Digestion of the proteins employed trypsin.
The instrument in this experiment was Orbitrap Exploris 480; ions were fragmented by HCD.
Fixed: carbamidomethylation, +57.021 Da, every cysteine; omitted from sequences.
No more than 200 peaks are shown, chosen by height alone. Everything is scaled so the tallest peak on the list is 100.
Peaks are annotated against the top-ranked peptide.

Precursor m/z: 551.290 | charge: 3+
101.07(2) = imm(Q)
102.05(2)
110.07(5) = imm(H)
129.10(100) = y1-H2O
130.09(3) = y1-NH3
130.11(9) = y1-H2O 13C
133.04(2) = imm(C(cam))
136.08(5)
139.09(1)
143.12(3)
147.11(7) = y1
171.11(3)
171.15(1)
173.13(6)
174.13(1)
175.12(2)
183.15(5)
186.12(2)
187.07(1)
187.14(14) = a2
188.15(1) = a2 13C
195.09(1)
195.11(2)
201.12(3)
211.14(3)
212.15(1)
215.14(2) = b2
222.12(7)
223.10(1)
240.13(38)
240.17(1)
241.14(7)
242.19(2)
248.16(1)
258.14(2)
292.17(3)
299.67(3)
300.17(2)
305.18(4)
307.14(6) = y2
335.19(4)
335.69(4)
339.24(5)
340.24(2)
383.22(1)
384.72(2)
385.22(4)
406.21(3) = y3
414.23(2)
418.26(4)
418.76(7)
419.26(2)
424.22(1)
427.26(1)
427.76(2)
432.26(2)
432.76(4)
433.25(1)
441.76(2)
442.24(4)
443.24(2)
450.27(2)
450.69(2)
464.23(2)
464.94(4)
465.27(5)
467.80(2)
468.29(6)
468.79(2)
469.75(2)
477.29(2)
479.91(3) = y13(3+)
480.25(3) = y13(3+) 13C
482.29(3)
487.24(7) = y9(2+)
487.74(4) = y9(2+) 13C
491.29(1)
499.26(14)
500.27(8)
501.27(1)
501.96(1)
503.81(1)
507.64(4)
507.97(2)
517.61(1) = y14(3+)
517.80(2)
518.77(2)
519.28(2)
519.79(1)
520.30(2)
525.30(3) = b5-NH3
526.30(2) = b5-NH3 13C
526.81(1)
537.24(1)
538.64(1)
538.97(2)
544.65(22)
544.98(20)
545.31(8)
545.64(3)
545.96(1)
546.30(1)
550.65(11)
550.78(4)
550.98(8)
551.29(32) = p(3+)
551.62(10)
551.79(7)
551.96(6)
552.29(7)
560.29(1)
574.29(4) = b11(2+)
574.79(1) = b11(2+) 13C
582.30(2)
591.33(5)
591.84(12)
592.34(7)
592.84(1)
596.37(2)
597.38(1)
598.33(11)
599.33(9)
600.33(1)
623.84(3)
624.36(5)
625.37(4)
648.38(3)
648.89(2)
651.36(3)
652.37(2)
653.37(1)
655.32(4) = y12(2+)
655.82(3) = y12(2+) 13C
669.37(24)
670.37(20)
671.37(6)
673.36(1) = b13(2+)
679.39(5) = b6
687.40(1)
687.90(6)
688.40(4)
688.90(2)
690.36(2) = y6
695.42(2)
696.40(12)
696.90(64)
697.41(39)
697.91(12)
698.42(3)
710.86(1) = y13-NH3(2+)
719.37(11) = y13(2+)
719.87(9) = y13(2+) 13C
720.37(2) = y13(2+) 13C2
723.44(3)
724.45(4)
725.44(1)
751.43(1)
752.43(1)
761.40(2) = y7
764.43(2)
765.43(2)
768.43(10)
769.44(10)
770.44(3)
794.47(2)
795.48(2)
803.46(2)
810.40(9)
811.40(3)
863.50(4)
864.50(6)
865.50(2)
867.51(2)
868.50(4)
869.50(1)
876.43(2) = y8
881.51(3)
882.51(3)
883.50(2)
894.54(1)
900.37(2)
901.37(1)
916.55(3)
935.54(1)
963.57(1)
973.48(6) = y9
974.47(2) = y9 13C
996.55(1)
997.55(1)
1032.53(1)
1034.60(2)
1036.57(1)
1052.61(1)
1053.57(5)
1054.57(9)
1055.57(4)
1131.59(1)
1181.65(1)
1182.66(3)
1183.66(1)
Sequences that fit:
1) TLKAQHPDANAVVCK: 90%
Mods: only the fixed ones; Calculated mass: 1650.8512 Da; Share of listed intensity explained: 26%; Protein match: Uncharacterized protein (DWX27_14505, A0A3E4KVY0); Location: 55-69; Species: Bacteroides intestinalis; Stretches of unproven order: A4-H6, N10-A11
Likely also present: EKPLKGEVVAVGHGTK, charge 3, m/z 550.32; its peaks: y2 248.16, b2 258.14, y3 305.18, y4 442.24, y5 499.26, y6 598.33, y7 669.37, y8 768.43, b8 881.51, y10 996.55, y11 1053.57